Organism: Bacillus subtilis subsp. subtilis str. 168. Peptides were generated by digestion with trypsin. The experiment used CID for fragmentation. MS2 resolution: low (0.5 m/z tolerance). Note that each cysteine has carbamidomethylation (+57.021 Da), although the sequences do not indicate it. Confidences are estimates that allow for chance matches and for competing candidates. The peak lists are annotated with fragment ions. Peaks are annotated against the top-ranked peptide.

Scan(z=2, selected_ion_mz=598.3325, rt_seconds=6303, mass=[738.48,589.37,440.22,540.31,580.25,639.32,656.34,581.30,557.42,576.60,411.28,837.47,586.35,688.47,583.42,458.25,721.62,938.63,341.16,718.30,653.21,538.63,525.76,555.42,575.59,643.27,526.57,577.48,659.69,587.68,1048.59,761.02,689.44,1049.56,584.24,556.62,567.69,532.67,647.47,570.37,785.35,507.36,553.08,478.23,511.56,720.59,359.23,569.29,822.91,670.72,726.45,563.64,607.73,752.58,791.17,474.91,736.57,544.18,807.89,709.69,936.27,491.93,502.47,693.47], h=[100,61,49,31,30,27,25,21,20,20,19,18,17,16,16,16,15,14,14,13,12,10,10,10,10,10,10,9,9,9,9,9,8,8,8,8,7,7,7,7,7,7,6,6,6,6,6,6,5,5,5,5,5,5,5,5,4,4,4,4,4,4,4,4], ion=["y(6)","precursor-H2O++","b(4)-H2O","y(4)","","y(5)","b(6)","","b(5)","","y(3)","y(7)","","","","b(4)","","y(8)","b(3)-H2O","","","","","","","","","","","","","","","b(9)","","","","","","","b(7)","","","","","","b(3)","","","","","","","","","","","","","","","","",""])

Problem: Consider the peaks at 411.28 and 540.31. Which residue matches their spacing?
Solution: Gap: 129.03 | Match: glutamate (E) | Residue mass: 129.04

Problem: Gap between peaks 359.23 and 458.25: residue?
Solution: Peak-to-peak difference 99.02; matches valine (V), residue mass 99.07.

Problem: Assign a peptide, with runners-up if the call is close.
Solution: (+43.01)-TITVVVETYK
Assignment confidence: 0.90

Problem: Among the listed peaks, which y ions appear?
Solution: y3, y4, y5, y6, y7 and y8.

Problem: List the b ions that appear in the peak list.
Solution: b3, b4, b5, b6, b7 and b9.